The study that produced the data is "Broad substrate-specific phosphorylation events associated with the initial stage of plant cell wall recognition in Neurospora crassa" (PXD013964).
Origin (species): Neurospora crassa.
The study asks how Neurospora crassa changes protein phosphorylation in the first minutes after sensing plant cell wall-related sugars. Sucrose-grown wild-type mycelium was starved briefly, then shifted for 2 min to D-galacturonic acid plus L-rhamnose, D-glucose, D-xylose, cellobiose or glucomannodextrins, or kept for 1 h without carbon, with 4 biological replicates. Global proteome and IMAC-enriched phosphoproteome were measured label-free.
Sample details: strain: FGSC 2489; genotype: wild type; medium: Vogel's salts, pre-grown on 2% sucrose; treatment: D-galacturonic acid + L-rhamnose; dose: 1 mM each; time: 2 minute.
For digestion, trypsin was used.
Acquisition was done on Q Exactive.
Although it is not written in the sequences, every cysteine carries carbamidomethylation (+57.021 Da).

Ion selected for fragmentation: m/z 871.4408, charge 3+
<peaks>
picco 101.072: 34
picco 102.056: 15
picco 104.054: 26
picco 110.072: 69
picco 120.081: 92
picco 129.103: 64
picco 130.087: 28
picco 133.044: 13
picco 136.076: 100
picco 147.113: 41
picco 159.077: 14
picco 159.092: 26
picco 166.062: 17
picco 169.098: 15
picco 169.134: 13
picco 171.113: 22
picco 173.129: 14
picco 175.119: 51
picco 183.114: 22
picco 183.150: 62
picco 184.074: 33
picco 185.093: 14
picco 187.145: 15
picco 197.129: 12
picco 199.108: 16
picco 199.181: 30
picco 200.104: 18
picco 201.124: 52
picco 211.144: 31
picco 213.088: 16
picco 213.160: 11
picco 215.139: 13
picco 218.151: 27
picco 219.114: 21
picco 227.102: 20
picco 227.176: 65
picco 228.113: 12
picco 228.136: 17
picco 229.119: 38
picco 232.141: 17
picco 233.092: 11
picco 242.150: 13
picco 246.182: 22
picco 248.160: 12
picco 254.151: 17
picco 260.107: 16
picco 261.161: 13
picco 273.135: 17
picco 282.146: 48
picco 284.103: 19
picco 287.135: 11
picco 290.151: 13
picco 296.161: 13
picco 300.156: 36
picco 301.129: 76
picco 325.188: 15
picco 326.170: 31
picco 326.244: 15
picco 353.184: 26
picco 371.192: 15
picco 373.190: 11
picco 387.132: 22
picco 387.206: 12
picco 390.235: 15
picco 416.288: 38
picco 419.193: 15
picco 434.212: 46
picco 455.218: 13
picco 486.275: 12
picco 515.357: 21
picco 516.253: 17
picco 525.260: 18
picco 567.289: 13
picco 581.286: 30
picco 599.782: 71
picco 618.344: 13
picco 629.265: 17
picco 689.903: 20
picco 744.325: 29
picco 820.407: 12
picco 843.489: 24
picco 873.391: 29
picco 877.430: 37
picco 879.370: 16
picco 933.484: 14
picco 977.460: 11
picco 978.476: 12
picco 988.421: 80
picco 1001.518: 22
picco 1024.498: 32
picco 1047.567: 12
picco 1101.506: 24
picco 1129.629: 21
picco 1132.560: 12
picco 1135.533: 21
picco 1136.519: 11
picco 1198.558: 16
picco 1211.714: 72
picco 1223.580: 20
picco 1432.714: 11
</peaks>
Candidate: YHSLAGTHVTLPECLEVTSWIAK [tentative, 60%]
Precursor neutral mass: 2611.301 Da
Assignments: 102.056 is immonium E, 110.072 is immonium H, 129.103 is y1-H2O, 130.087 is y1-NH3, 133.044 is immonium C(cam), 136.076 is immonium Y, 147.113 is y1, 159.092 is immonium W, 201.124 is y2-NH3, 218.151 is y2, 242.150 is int. LAG, 273.135 is a2, 301.129 is b2, 387.132 is int. PEC, 387.206 is int. SWI, 434.212 is b8 2+, 525.260 is b10-H2O 2+, 629.265 is int. PECLE, 933.484 is y16-NH3 2+, 1132.560 is b20-H2O 2+, 1432.714 is y12